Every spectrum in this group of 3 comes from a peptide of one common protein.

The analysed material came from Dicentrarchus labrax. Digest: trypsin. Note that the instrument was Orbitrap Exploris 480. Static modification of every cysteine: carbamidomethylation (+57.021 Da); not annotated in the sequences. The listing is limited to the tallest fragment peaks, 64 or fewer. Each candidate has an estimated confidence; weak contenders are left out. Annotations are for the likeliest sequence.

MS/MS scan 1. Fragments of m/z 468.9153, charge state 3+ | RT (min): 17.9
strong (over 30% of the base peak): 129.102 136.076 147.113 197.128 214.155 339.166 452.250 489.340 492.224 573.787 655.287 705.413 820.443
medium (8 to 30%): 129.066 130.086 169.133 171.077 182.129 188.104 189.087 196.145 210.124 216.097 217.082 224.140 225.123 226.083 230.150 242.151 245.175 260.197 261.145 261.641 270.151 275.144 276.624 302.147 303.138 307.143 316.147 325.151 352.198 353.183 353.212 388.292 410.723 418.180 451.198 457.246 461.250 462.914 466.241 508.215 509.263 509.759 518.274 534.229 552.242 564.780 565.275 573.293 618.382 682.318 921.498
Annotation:
* 129.102 = y1-H2O
* 705.413 = y6
* 147.113 = y1
* 573.787 = y10-NH3++
* 489.340 = y4
* 452.250 = y8-H2O++
* 820.443 = y7
* 214.155 = a2
* 130.086 = y1-NH3
* 225.123 = b2-NH3
* 260.197 = y2
* 230.150 = internal-TK
* 466.241 = b4-H2O
* 618.382 = y5
* 242.151 = b2
* 509.759 = y9-NH3++
* 217.082 = internal-TD
* 352.198 = b3-H2O
* 573.293 = y10-H2O++
* 189.087 = internal-TD-CO
* 224.140 = b2-H2O
* 461.250 = y8++
* 216.097 = internal-NT
* 518.274 = y9++
* 410.723 = y7++
* 921.498 = y8
* 353.183 = b3-NH3
* 353.212 = y6++
* 388.292 = y3
* 682.318 = b6-H2O
* 462.914 = precursor-H2O+++
* 509.263 = y9-H2O++
* 188.104 = internal-NT-CO
* 245.175 = y4++
Hits:
#1 QLQNTDSETKIK (confidence 99%)

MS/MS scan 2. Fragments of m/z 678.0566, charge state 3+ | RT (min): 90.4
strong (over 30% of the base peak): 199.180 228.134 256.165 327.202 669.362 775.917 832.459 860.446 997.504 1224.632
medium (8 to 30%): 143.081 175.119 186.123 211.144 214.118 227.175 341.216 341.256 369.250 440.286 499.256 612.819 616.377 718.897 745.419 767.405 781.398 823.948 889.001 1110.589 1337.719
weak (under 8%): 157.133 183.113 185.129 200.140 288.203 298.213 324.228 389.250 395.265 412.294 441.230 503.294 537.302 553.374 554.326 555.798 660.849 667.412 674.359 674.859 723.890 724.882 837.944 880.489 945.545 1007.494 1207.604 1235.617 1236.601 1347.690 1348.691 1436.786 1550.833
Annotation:
* 256.165 = b3
* 832.459 = y14++
* 997.504 = y8
* 1224.632 = y10
* 775.917 = y13++
* 199.180 = internal-LI-CO
* 228.134 = internal-LN
* 669.362 = y11++
* 860.446 = y7
* 327.202 = internal-LNV
* 143.081 = b2
* 1337.719 = y11
* 369.250 = b4
* 1110.589 = y9
* 227.175 = internal-LI
* 718.897 = y12++
* 889.001 = y15++
* 612.819 = y10++
* 214.118 = internal-NV
* 745.419 = y6
* 499.256 = y8++
* 186.123 = y3-H2O++
* 341.256 = a4
* 440.286 = internal-ILNV
* 823.948 = y14-NH3++
* 175.119 = y1
* 341.216 = internal-ILN
* 767.405 = y13-NH3++
* 616.377 = y5
* 555.798 = y9++
* 503.294 = y4
* 185.129 = internal-AL
* 298.213 = internal-ALI
* 1436.786 = y12
* 1207.604 = y10-NH3
* 945.545 = y16++
* 880.489 = y15-NH3++
* 200.140 = internal-LN-CO
* 389.250 = y3
* 1550.833 = y13
* 288.203 = y2
* 157.133 = internal-AL-CO
* 660.849 = y11-NH3++
Hits:
#1 AALILNVINLHDELNTLR (confidence 99%)

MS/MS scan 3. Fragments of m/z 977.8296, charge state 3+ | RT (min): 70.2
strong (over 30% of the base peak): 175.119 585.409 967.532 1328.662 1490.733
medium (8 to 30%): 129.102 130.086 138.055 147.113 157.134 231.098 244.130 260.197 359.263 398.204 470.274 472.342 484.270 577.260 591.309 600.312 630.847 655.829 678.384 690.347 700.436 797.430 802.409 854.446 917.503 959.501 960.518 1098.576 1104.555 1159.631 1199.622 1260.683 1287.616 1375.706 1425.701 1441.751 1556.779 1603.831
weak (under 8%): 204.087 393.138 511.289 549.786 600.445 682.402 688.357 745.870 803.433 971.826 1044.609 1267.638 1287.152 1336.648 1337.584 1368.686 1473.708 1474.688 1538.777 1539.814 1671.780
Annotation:
* 967.532 = b9
* 1328.662 = b12
* 1490.733 = y13
* 147.113 = y1
* 1098.576 = b10
* 260.197 = y2
* 129.102 = y1-H2O
* 797.430 = b7
* 1159.631 = y10
* 130.086 = y1-NH3
* 1375.706 = y12
* 591.309 = b11-H2O++
* 472.342 = y4
* 1260.683 = y11
* 1199.622 = b11
* 359.263 = y3
* 231.098 = internal-TE
* 854.446 = b8
* 484.270 = b9++
* 1441.751 = b13
* 600.312 = b11++
* 630.847 = y11++
* 1556.779 = b14
* 655.829 = b12-H2O++
* 1603.831 = y14
* 802.409 = y14++
* 157.134 = a2
* 1473.708 = y13-NH3
* 1044.609 = y9
* 682.402 = b6
* 1538.777 = b14-H2O
* 971.826 = precursor-H2O+++
* 688.357 = y12++
* 1336.648 = b24++
* 745.870 = y13++
* 1671.780 = b15
* 549.786 = b10++
* 600.445 = y5
Hits:
#1 ALQNRVDGLMTEIDDTDDNNTKLVLK (confidence 99%)

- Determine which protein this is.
  B30.2/SPRY domain-containing protein (si:ch211-14a17.10, A0A8P4GA14).